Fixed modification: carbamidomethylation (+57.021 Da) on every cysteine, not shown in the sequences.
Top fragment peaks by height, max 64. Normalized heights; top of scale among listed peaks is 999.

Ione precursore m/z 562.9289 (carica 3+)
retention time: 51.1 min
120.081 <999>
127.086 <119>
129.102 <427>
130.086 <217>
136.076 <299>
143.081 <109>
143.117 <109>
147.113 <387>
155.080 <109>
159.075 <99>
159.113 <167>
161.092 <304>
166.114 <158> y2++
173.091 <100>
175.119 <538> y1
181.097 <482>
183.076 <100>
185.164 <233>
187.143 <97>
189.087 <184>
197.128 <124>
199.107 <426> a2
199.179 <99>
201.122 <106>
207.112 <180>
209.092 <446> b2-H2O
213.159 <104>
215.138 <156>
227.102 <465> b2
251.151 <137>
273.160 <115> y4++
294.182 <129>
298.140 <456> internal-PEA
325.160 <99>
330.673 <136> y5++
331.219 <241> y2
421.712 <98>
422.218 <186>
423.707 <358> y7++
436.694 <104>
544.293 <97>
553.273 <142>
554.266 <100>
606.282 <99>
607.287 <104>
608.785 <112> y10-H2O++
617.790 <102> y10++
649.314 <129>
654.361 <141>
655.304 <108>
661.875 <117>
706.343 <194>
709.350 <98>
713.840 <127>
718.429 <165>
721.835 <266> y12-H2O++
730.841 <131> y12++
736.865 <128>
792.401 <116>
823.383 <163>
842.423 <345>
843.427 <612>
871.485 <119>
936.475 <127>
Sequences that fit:
1. EPPEAVW(+31.99)ADDVDRR: highly likely, 85%
Molecular formula: C71H107N21O27 | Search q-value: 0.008 | Protein match: Pyruvate kinase PKLR (Pklr, P53657) | Measured neutral mass: 1685.765 Da

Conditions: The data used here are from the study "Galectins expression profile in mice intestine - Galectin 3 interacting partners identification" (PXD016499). Source organism: Mus musculus. Experimental condition: strain: C57BL/6; material: jejunum enterocytes. Cleavage enzyme: trypsin. Note that fragmentation was by HCD.